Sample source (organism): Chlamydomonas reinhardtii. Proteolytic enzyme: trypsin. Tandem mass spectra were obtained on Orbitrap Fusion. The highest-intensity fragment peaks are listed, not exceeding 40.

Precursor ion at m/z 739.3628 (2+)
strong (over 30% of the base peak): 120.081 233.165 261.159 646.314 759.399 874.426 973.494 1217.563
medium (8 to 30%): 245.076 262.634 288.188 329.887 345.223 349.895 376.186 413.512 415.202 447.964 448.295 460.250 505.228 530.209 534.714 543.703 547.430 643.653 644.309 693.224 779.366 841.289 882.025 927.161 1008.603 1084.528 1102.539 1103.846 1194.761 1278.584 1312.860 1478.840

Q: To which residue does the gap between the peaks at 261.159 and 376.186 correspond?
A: They sit 115.027 apart, and that matches aspartate (D) (residue mass 115.027).

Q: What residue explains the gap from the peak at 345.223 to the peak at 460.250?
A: A difference of 115.027 is observed; it matches aspartate (D), residue mass 115.027.

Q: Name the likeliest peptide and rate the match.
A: FLDEVDLGEDAVR (99%)

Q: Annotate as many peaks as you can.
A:
120.08  imm. F
233.17  a2
245.08  int(DE)
261.16  b2
345.22  y3
376.19  b3
460.25  y4
505.23  b4
646.31  y6
759.40  y7
874.43  y8
973.49  y9
1084.53  y10-H2O
1102.54  y10
1217.56  y11

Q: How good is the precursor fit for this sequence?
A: The calculated m/z comes out at 739.3621, for an error of +1.0 ppm.

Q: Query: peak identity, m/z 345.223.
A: m/z 345.223 = y3; the last 3 residues (AVR), charge 1+.

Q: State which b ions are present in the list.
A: b2, b3 and b4.